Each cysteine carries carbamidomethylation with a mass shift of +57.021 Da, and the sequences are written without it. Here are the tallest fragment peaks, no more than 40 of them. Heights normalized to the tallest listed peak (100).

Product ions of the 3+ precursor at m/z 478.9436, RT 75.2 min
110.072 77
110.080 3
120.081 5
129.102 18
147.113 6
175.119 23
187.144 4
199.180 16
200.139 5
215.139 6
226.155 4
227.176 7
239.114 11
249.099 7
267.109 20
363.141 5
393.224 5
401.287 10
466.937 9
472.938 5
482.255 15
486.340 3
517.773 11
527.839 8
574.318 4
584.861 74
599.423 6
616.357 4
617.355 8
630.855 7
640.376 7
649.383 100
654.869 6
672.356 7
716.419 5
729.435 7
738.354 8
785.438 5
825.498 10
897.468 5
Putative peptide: HENVIGIRDILR
ID confidence: near certain, 99%
PTMs: none | Molecular formula: C62H107N21O18 | Monoisotopic mass: 1433.8103 Da | Share of listed intensity explained: 74% | Cleavages seen: 6 of 11
Peak identities:
  110.072 Imm-H
  175.119 y1
  199.180 int IL-28
  227.176 int IL
  239.114 a2
  249.099 b2-18
  267.109 b2
  363.141 b3-18
  401.287 y3
  472.938 p-18^3+
  517.773 b9^2+
  527.839 y9^2+
  574.318 b10^2+
  584.861 y10^2+
  630.855 b11^2+
  640.376 y11-18^2+
  649.383 y11^2+
  825.498 y7-17

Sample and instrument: The sample comes from Homo sapiens. Sample conditions: material: cultured breast cancer cells. For digestion, trypsin was used. The experiment used HCD for fragmentation.